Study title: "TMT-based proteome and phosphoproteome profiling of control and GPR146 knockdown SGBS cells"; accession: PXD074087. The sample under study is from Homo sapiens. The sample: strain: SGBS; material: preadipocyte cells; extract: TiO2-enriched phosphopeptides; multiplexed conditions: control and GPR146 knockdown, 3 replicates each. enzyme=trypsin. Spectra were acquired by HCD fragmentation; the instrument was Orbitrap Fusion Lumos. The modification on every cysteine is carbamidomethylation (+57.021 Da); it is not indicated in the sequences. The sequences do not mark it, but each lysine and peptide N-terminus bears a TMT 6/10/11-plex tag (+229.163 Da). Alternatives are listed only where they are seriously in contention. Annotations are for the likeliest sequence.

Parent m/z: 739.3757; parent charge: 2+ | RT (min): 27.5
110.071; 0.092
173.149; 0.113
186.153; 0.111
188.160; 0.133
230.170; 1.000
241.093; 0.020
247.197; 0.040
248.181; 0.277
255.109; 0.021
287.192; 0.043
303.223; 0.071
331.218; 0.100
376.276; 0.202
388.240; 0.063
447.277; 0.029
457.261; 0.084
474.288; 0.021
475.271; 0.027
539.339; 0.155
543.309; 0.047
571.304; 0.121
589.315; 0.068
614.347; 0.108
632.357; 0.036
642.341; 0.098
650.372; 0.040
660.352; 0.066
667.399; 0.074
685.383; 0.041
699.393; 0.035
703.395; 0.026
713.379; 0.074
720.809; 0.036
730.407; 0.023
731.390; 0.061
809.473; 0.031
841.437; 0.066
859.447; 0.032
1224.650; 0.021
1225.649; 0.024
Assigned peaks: 230.17 tag ion | 376.28 y1 | 539.34 y2 | 571.30 b4-98 | 331.22 b1 | 642.34 b5-98 | 457.26 b3-98 | 667.40 y3 | 713.38 b6-98 | 303.22 a1 | 841.44 b7-98 | 388.24 b2 | 650.37 y3-17 | 809.47 y5
Likeliest peptide: TGS(ph)NAAQYK (0.99)
Molecular formula: C55[13C]8H103N14[15N]2O22P | Calculated monoisotopic mass: 1476.7380 Da | Bond coverage: 6 of 8 | Protein: Actin filament-associated protein 1 (AFAP1, Q8N556) | Species: Homo sapiens | Precursor neutral mass: 1476.737 Da